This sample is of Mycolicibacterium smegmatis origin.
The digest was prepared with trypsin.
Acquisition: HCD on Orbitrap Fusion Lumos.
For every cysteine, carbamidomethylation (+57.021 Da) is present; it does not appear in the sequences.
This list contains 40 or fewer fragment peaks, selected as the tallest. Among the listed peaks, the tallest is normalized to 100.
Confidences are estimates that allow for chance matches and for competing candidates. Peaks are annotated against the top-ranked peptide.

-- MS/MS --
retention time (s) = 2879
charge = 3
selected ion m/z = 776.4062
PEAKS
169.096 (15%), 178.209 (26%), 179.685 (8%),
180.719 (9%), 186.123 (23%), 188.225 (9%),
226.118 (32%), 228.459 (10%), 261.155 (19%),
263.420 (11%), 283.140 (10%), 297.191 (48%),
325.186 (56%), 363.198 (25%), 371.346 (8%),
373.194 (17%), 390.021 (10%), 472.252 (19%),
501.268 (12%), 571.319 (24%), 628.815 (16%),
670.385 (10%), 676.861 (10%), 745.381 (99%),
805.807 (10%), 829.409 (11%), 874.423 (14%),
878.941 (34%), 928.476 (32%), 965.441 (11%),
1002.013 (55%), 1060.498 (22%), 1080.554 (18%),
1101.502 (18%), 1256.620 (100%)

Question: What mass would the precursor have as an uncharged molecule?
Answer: The expression (m/z − 1.00728) × 3 evaluates to 2326.197 Da.

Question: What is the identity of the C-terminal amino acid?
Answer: R (arginine).

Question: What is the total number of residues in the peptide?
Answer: 22 residues in total.

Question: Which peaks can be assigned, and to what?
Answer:
ion	m/z
y3	363.20
y7	745.38
y7(2+)	373.19
y8	874.42
y9	1060.50
y11	1256.62
y11(2+)	628.82
y15(2+)	829.41
y16(2+)	878.94
y17(2+)	928.48
y18(2+)	1002.01
b2	169.10
b3	226.12
b4	325.19
b5	472.25
b6	571.32
b7	670.39
a4	297.19
int. GK	186.12

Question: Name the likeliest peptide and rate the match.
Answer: PAGVFVVTDGKPVWEPAVDSTR
Posterior probability: 0.99

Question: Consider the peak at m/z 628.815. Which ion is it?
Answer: Assignment for m/z 628.815: y11(2+), i.e. the last 11 residues (PVWEPAVDSTR), charge 2+.

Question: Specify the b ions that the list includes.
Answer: b2, b3, b4, b5, b6 and b7.